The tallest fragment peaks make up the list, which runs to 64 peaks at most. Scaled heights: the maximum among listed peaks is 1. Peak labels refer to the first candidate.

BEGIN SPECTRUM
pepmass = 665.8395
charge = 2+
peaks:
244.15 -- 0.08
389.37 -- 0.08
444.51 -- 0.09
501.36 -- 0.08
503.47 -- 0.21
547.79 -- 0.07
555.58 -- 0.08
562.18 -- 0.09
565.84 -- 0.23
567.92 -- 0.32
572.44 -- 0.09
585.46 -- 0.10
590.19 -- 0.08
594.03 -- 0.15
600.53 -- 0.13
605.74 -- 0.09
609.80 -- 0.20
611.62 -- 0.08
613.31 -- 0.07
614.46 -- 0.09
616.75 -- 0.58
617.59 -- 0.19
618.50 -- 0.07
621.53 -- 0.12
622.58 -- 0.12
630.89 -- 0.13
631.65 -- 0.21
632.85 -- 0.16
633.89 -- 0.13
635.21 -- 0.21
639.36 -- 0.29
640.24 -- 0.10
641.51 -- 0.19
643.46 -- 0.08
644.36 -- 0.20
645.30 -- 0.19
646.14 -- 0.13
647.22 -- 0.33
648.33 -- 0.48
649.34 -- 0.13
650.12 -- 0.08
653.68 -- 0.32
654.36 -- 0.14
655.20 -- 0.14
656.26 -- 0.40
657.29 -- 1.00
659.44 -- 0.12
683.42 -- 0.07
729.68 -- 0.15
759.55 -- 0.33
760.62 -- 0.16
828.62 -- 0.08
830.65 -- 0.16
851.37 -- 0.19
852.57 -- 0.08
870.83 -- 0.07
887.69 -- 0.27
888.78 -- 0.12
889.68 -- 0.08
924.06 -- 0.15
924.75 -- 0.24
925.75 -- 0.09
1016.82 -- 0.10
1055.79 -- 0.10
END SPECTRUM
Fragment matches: y3 +LTR = 389.37; y4 +N = 503.47; y5 +Q = 631.65; y6 +Q = 759.55; y7 +Q = 887.69; y8 +E = 1016.82; b5 = 572.44; b7 +QQ = 828.62; b9 +NL = 1055.79; y5-H2O = 613.31; y5-NH3 = 614.46; b5-NH3 = 555.58; b6-NH3 = 683.42; b4 or y7^2+ = 444.51; parent-H2O^2+ = 657.29; y6 iso1 = 760.62; y7 iso1 = 888.78
Sequences that fit:
1. LSNEQQQNLTR	almost certain
Modifications: none; Formula: C53H91N19O21; Theoretical neutral mass: 1329.6637 Da; Mass error: +0.6 ppm; Backbone bonds with an ion: 7 of 10; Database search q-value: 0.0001

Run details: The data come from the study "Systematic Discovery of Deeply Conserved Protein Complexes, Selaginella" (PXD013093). In terms of species, the sample is from Selaginella moellendorffii. Sample details: run type: fraction series; material: green tissue; extract: native protein extract, size exclusion chromatography; fraction: SEC fraction 26. Enzyme: trypsin. Instrument used: Orbitrap Fusion Lumos. The fragment scans are low resolution (about ±0.5 m/z).